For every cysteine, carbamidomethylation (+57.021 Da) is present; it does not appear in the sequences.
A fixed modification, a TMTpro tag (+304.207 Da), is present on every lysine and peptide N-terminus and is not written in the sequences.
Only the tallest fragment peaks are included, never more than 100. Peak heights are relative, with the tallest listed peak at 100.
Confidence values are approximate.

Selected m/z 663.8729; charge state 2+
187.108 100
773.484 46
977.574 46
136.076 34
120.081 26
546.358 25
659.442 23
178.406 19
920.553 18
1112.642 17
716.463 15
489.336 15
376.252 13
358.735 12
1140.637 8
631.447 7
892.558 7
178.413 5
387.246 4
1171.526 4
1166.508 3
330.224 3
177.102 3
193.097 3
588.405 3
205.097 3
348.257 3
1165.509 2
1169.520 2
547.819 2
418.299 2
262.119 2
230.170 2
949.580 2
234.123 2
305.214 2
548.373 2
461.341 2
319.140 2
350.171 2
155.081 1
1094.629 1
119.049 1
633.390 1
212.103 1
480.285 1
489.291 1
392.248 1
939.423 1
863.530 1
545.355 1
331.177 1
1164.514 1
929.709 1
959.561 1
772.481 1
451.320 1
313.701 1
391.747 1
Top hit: IAVQFGGPFS
Match confidence: 0.70
Other candidates: n/a
Observed mass: 1325.731 Da
Marked peaks:
m/z 120.081: imm F
m/z 212.103: internal GGP
m/z 262.119: internal FGG
m/z 305.214: whole tag
m/z 350.171: y3
m/z 418.299: b1
m/z 461.341: a2
m/z 489.336: b2
m/z 588.405: b3
m/z 716.463: b4
m/z 863.530: b5
m/z 892.558: a6
m/z 920.553: b6
m/z 949.580: a7
m/z 959.561: b7-H2O
m/z 977.574: b7

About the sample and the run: The sample material stems from Homo sapiens. Sample conditions: strain: HCT116; material: cell lysate; extract: soluble fraction after 48-58 °C heat gradient; multiplexed treatments: water control, O-acetyl-ADP-ribose, ADP-ribose, nicotinamide, NAD, AMP (1 mM each). The proteins had been digested by trypsin. The fragmentation method was HCD, and the measurements were made on Orbitrap Fusion Lumos.